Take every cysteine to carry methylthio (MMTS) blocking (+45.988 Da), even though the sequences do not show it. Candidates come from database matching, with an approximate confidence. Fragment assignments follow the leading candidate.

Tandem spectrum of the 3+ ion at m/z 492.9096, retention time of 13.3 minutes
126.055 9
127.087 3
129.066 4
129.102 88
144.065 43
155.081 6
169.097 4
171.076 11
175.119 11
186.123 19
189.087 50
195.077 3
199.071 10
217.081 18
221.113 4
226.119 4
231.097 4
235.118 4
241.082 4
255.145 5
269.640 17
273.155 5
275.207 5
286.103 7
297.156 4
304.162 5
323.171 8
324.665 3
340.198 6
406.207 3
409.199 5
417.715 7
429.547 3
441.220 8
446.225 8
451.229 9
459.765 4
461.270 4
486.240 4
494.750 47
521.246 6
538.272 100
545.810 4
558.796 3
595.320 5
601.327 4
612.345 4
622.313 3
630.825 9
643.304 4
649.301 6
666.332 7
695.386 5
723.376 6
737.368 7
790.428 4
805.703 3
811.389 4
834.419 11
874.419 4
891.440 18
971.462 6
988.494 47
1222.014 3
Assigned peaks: 127.09 is internal-PG-CO, 155.08 is internal-PG, 169.10 is internal-PA, 175.12 is y1, 186.12 is internal-GK, 189.09 is a2, 199.07 is b2-H2O, 217.08 is b2, 221.11 is y3²⁺, 226.12 is internal-QP, 235.12 is internal-PH, 255.15 is internal-SGK-H2O, 269.64 is y4²⁺, 273.16 is internal-SGK, 286.10 is b3-H2O, 297.16 is internal-PAQ, 304.16 is y2, 323.17 is internal-PGPA, 324.67 is y5-H2O²⁺, 340.20 is internal-GKPG, 409.20 is y7-NH3²⁺, 417.72 is y7²⁺, 441.22 is y3, 446.23 is y8²⁺, 451.23 is internal-PGPAQ, 486.24 is y9-NH3²⁺, 494.75 is y9²⁺, 521.25 is y4-NH3, 538.27 is y4, 558.80 is y10²⁺, 622.31 is y12-NH3²⁺, 630.83 is y12²⁺, 643.30 is b7, 649.30 is y5-NH3, 666.33 is y5, 737.37 is y6, 811.39 is b9, 834.42 is y7, 874.42 is y8-NH3, 891.44 is y8, 971.46 is y9-NH3, 988.49 is y9
Suggested sequence: DTSGKPGPAQPHER (prob. 99%)
Modifications: none; Formula: C61H97N21O22; Theoretical neutral mass: 1475.7117 Da; Bonds covered: 11 of 13; Stretches of unproven order: D1-T2, S3-G4

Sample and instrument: Source organism: Marchantia polymorpha. Proteolysis was carried out with trypsin. For these measurements the instrument was Orbitrap Exploris 480 and fragmentation was done by HCD.